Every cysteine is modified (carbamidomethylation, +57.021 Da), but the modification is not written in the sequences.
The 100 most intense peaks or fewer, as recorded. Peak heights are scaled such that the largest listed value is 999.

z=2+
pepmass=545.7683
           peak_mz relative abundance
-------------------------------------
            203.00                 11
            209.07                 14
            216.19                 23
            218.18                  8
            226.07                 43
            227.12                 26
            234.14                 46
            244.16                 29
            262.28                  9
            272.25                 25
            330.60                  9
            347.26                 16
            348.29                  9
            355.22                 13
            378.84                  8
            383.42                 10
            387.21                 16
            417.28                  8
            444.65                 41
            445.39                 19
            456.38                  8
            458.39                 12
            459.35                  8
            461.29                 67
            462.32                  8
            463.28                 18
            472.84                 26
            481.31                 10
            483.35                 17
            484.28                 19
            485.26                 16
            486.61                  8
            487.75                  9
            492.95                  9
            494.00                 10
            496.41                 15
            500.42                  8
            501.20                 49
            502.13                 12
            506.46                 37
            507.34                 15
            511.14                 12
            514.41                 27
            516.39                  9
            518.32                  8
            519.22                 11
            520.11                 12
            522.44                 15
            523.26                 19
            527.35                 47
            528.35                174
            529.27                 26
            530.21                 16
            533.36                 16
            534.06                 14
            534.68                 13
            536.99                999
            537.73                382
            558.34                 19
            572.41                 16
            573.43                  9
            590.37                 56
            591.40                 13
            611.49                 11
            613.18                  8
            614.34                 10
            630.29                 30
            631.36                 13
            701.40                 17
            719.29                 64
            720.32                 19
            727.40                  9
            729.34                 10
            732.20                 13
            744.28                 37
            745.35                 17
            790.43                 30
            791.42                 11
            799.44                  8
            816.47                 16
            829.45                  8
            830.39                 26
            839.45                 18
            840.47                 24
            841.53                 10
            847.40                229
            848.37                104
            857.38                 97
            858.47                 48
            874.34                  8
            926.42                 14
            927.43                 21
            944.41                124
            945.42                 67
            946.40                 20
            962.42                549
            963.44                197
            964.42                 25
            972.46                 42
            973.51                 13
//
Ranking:
  KDGAEENLSK, probability 0.90
Modifications: none
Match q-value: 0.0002
Order taken from the database: none
Interpreted peaks: 536.99 is prec-H2O^2; 962.42 is y9; 537.73 is prec-NH3^2; 847.40 is y8; 963.44 is y9 13C; 944.41 is b9; 848.37 is y8 13C; 857.38 is b8; 461.29 is y4; 719.29 is y6; 590.37 is y5; 501.20 is b5; 858.47 is b8 13C; 234.14 is y2; 226.07 is b2-H2O; 744.28 is b7; 790.43 is y7; 630.29 is b6; 244.16 is b2; 830.39 is y8-NH3; 840.47 is b8-NH3; 927.43 is b9-NH3; 720.32 is y6 13C; 745.35 is b7 13C; 631.36 is b6 13C; 591.40 is y5 13C; 502.13 is b5 13C; 791.42 is y7 13C; 841.53 is b8-NH3 13C; 462.32 is y4 13C

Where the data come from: The origin of the sample is Magallana gigas. Conditions of this sample: material: gill mitochondria; extract: phosphoprotein-enriched mitochondrial proteins. Digestion of the proteins employed trypsin. Low-resolution MS/MS; allow 0.5 m/z on fragment masses.